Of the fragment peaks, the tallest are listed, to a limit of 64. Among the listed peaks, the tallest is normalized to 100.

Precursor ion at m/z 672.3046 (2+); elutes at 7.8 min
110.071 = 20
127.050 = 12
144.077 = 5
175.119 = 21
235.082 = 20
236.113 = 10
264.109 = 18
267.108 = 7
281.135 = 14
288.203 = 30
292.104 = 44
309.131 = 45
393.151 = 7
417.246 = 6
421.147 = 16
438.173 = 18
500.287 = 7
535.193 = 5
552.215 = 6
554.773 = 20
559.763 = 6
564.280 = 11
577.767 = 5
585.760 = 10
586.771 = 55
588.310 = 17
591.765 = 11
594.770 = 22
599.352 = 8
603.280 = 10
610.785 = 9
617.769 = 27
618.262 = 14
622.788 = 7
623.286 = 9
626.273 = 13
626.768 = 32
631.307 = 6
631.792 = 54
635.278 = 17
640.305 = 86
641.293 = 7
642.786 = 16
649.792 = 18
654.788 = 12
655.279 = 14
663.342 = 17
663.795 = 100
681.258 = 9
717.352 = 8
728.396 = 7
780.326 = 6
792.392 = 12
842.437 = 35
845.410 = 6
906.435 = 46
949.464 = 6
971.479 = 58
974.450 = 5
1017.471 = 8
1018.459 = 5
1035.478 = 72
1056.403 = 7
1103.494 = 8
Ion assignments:
* 175.119 = y1 +R
* 288.203 = y2 +L
* 417.246 = y3 +E
* 564.280 = y4 +M[+15.9949]
* 792.392 = y6 +EV
* 906.435 = y7 +N
* 1035.478 = y8 +E
* 586.771 = y9++ +H
* 309.131 = b2 +[+57.0215]-NH
* 438.173 = b3 +E
* 552.215 = b4 +N
* 681.258 = b5 +E
* 780.326 = b6 +V
* 1056.403 = b8 +M[+15.9949]E
* 599.352 = y5-CH4SO
* 728.396 = y6-CH4SO
* 842.437 = y7-CH4SO
* 971.479 = y8-CH4SO
* 1017.471 = y8-H2O
* 1018.459 = y8-NH3
* 554.773 = y9-CH4SO++
* 577.767 = y9-H2O++
* 292.104 = b2-NH3
* 421.147 = b3-NH3
* 535.193 = b4-NH3
* 144.077 = a1
* 281.135 = a2
* 640.305 = precursor-CH4SO++
* 663.795 = precursor-NH3++
* 267.108 = HE internal
* 110.071 = H immonium
Candidate peptides:
1. [+57.0215]-NHENEVM[+15.9949]ELR | leaning
2. NH[+57.0215]ENEVM[+15.9949]ELR | doubtful
Too few site-determining ions to place the modification firmly.

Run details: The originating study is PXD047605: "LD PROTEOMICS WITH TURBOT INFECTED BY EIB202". Species: Scophthalmus maximus. Conditions of this sample: material: liver lipid droplets; time: 48 hours post-injection; treatment: PBS injection (control). The sample was digested using trypsin. Run on Q Exactive HF, fragmented with HCD.